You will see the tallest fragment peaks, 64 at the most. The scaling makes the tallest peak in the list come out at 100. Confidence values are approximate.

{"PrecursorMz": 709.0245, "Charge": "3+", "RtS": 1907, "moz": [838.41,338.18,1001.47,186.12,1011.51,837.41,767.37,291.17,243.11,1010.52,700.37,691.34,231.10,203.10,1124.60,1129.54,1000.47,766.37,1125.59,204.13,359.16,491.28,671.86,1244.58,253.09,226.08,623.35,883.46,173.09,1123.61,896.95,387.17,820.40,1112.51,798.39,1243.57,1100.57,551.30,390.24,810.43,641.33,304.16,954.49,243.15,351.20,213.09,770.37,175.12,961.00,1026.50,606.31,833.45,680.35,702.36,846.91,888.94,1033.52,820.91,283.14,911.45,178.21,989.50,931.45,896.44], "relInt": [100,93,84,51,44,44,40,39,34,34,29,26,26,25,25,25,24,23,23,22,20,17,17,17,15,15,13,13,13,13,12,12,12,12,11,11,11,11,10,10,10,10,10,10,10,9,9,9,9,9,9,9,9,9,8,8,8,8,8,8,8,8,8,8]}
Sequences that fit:
1) FGKTEQFYLGGKYN(deam)TVSGK - firm, 98%
Mods: deamidation on N14 | Molecular formula: C98H145N23O30 | Error: -0.5 ppm | Protein: Porin (Fjoh_1779, A5FJ03) | Position in protein: 394-412 | Protein's organism: Flavobacterium johnsoniae | Neutral mass: 2124.052 Da
Peaks accounted for:
204.13 → y2+
291.17 → y3+
390.24 → y4+
491.28 → y5+
606.31 → y6+
954.49 → y9+
1011.51 → y10+
1124.60 → y11+
896.95 → y16++
961.00 → y17++
989.50 → y18++
691.34 → b6+
838.41 → b7+
1001.47 → b8+
186.12 → y2-H2O+
837.41 → y15-H2O++
820.40 → b7-H2O+
243.15 → internal GGK
359.16 → internal TEQ

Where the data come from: The sample was prepared from Flavobacterium johnsoniae UW101. Recorded for this sample: strain: UW101; extract: SDS-PAGE gel bands, trypsin digest. The digest was prepared with trypsin. Note that the instrument was Orbitrap Fusion Lumos.